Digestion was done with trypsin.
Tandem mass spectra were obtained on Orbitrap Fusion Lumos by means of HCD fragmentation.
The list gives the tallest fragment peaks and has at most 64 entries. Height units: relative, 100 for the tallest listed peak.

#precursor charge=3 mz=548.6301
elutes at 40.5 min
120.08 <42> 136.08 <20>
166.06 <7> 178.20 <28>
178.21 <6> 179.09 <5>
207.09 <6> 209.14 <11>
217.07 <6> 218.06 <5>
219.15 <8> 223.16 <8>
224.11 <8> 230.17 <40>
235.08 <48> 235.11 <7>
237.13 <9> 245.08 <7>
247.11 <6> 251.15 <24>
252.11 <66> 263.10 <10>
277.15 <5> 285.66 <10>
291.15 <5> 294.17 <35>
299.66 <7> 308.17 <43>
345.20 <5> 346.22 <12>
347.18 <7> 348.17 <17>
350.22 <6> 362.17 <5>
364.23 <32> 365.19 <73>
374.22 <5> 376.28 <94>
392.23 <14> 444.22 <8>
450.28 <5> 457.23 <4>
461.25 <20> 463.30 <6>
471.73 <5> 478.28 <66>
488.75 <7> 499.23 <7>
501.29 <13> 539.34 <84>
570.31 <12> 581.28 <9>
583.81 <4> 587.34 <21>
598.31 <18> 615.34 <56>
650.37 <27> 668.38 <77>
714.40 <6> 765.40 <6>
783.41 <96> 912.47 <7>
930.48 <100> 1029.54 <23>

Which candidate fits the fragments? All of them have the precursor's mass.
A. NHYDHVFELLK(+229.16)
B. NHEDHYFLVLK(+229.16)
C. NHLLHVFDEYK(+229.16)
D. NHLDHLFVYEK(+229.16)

The peptide is NHLLHVFDEYK(+229.16) (C). Matched b and y ions by option: 2 for A, 2 for B, 14 for C and 5 for D.

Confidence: secure, 99%
Ion assignments:
F immonium: 120.08
Y immonium: 136.08
int(HV-CO): 209.14
int(HL-CO): 223.16
a2: 224.11
cleaved tag: 230.17
b2-NH3: 235.08
int(FD-CO): 235.11
int(HV): 237.13
int(DE): 245.08
int(HL): 251.15
b2: 252.11
int(FD): 263.10
b5-NH3 2+: 299.66
b5 2+: 308.17
b3-H2O: 347.18
b3-NH3: 348.17
int(LHV): 350.22
int(VFD): 362.17
int(HLL): 364.23
b3: 365.19
y1: 376.28
a4: 450.28
y5-NH3 2+: 457.23
b4-NH3: 461.25
int(LLHV): 463.30
b4: 478.28
b8 2+: 488.75
int(HVFD): 499.23
int(HLLH): 501.29
y2: 539.34
y7 2+: 583.81
a5: 587.34
b5-NH3: 598.31
b5: 615.34
y3-H2O: 650.37
y3: 668.38
b6: 714.40
y4-H2O: 765.40
y4: 783.41
y5-H2O: 912.47
y5: 930.48
y6: 1029.54